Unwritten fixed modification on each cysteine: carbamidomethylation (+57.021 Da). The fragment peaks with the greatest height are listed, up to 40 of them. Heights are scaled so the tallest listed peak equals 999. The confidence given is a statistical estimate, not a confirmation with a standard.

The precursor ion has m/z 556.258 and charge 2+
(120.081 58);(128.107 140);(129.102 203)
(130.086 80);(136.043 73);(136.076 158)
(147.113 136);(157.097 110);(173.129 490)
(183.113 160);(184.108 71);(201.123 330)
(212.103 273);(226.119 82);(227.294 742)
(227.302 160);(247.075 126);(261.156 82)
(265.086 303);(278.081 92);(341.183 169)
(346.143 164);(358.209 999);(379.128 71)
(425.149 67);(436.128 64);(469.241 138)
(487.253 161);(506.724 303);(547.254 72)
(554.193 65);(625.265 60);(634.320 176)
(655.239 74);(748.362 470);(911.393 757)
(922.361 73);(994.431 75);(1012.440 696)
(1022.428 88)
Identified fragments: 120.081 = imm(F), 129.102 = y(1)-H2O, 130.086 = y(1)-NH3, 147.113 = y(1), 173.129 = a(2), 183.113 = b(2)-H2O, 184.108 = int. PN-CO, 201.123 = b(2), 212.103 = int. PN, 247.075 = int. TM[Dioxidation]-H2O, 261.156 = y(2), 265.086 = int. TM[Dioxidation], 278.081 = int. M[Dioxidation]N, 341.183 = y(3)-NH3, 346.143 = b(3)-H2O, 358.209 = y(3), 379.128 = int. TM[Dioxidation]N, 425.149 = int. M[Dioxidation]NF, 469.241 = y(4)-H2O, 487.253 = y(4), 506.724 = y(8)++, 547.254 = p-H2O++, 554.193 = int. M[Dioxidation]NFE, 625.265 = b(5), 634.320 = y(5), 748.362 = y(6), 911.393 = y(7), 994.431 = y(8)-H2O, 1012.440 = y(8)
Assignment: VTM[Dioxidation]NFEPNK (fairly high)
Modifications: dioxidation on M3
Formula: C47H74N12O17S
Explained intensity: 80%
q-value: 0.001
Protein: Integrin alpha-1 (ITGA1, P56199)
Residues: 672-680
Species: Homo sapiens
Observed mass: 1110.501 Da

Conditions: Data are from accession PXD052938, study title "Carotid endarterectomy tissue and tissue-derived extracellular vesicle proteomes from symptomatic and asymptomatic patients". The sample analysed here came from Homo sapiens. Proteolysis was carried out with trypsin. The fragmentation method was HCD, and the measurements were made on Orbitrap Exploris 480.